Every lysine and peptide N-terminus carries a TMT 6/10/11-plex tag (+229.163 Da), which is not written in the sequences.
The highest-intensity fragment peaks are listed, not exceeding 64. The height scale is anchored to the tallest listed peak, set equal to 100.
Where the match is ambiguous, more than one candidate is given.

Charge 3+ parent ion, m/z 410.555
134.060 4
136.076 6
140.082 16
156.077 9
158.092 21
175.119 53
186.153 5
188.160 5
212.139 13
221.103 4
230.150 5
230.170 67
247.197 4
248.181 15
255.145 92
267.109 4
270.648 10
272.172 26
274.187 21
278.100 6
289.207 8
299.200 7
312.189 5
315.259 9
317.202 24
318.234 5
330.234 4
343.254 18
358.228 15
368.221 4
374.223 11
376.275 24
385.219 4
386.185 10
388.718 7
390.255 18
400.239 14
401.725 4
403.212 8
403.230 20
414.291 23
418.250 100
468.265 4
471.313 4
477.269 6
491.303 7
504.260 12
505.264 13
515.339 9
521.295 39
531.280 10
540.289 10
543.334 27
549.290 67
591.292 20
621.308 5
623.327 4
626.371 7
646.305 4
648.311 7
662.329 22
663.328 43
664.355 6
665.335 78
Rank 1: IAEM(ox)HEVR (confidence 99%)
Modifications: oxidation on M4
Elemental formula: C49[13C]4H89N14[15N]O16S
Monoisotopic mass: 1228.6437 Da
Precursor neutral mass: 1228.643 Da
Order taken from the database: none
Peak labels: {"y1-NH3+": 158.09, "y1+": 175.12, "tag ion": 230.17, "y4++": 270.65, "y2+": 274.19, "a1+": 315.26, "b1+": 343.25, "y3-H2O+": 385.22, "y3+": 403.23, "b2+": 414.29, "a3+": 515.34, "y4+": 540.29, "b3+": 543.33, "y5-CH4SO+": 623.33, "b4-CH4SO+": 626.37}

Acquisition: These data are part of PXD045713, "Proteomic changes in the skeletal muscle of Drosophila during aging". The sample analysed here came from Drosophila melanogaster. The sample: run type: fraction series; strain: w1118; material: thorax (skeletal muscle), male; mixed conditions: age 1 week and 8 weeks; fraction: 12. Enzymatic digestion was performed using trypsin. How were the spectra acquired? On Orbitrap Fusion, using HCD.